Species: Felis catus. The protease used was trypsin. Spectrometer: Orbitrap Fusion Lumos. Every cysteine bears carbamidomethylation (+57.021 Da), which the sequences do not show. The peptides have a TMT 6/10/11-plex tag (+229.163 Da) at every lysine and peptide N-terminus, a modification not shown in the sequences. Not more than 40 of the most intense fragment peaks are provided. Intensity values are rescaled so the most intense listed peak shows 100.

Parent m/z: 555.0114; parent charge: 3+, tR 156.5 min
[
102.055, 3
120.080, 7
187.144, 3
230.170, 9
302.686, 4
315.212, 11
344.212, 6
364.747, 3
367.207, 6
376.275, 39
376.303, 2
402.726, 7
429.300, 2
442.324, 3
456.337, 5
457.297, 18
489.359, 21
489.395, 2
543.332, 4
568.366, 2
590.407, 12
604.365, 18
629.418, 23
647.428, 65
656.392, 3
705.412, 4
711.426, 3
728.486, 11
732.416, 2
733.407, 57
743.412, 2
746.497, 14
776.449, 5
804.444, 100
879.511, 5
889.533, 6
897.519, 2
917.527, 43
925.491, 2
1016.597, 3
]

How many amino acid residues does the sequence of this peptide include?
11 residues.

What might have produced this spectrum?
1. NLFEALVGTLK	0.99

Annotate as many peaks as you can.
b5 at 804.44; y4 at 647.43; b4 at 733.41; b6 at 917.53; y1 at 376.28; y4-H2O at 629.42; y2 at 489.36; b2 at 457.30; b3 at 604.37; y5 at 746.50; y3 at 590.41; y4-H2O^2+ at 315.21; y5-H2O at 728.49; tag ion at 230.17; immonium F at 120.08; a6 at 889.53; b1 at 344.21; a5 at 776.45; a4 at 705.41; y5-H2O^2+ at 364.75; b7 at 1016.60; immonium E at 102.06; a2 at 429.30

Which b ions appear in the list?
b1, b2, b3, b4, b5, b6 and b7.

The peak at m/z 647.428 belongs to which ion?
At m/z 647.428 the ion is y4, which denotes the last 4 residues (GTLK), charge 1+.

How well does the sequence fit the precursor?
m/z calculated: 555.0113. Resulting error: +0.1 ppm.

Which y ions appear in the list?
y1, y2, y3, y4 and y5.